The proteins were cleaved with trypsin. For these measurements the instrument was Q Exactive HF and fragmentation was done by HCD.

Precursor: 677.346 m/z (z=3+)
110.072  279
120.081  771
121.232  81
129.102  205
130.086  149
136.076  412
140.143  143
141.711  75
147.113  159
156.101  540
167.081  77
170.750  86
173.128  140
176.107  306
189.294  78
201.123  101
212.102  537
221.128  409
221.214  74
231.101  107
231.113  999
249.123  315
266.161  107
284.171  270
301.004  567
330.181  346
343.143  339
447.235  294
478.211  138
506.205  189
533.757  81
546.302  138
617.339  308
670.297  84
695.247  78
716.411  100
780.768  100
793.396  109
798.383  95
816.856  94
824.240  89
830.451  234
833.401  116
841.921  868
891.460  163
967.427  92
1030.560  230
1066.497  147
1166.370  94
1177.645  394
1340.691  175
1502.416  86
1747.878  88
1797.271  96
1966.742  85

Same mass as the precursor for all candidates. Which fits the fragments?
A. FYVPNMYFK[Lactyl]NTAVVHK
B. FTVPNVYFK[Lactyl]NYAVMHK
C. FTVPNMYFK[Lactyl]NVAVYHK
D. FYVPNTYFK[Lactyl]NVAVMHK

Chosen: C (FTVPNMYFK[Lactyl]NVAVYHK). Match counts for b and y ions: 2 for A, 6 for B, 14 for C and 2 for D.

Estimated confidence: high
Labelled peaks:
immonium H 110.07
immonium F 120.08
y1-H2O 129.10
y1-NH3 130.09
immonium Y 136.08
y1 147.11
int(TV-CO) 173.13
int(TV) 201.12
int(PN) 212.10
a2 221.13
b2-H2O 231.11
b2 249.12
y2-H2O 266.16
y2 284.17
b3-H2O 330.18
int(PNM) 343.14
y3 447.24
int(PNMY) 506.21
y4 546.30
y5 617.34
y6 716.41
y12++ 793.40
y7 830.45
y13-NH3++ 833.40
y13++ 841.92
y14++ 891.46
y8 1030.56
y9 1177.65
y10 1340.69